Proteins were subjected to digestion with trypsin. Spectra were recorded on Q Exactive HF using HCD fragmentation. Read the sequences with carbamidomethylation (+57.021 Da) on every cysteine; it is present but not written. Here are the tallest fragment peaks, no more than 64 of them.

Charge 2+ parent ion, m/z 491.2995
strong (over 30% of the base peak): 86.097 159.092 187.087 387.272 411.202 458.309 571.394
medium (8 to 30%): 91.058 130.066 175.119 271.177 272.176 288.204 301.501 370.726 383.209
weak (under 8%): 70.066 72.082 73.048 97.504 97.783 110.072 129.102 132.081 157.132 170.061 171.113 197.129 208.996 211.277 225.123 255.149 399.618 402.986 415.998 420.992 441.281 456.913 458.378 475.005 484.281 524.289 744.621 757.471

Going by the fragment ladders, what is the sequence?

The precursor at m/z 491.2995, charge 2+, has a neutral mass of 980.584 Da.

y-ion ladder, read starting at the C-terminus, from H2O plus a proton (19.018):
y1 175.119: +156.101 = R
y2 288.204: +113.085 = L/I
y3 387.272: +99.068 = V
y4 458.309: +71.037 = A
y5 571.394: +113.085 = L/I
y6 757.471: +186.077 = W
End of the y ladder to MH+: 224.12 = residues not identified by this step

b ladder, starting at 1.007 for a proton, read from the N-terminus:
b? 225.123: +224.116 = residues not identified by this step
b? 411.202: +186.079 = W
b? 524.289: +113.087 = L/I

The steps fix [224.116 Da]WLAVLR, where a mass stands for residues that they leave open. L stands for leucine or isoleucine, which have the same mass.

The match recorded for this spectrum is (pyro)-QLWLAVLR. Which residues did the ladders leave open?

224.116 = (pyro)-QL (calculated 224.116)
Total: 980.581 Da calculated, 980.584 Da from the precursor.

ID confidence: confident
Assigned peaks: 159.092 [immonium W], 458.309 [y4], 571.394 [y5], 411.202 [b3], 86.097 [immonium L/I], 387.272 [y3], 175.119 [y1], 288.204 [y2], 271.177 [y2-NH3], 370.726 [y6-NH3++], 383.209 [a3], 197.129 [a2], 524.289 [b4], 72.082 [immonium V], 441.281 [y4-NH3], 171.113 [AV internal], 757.471 [y6], 225.123 [b2]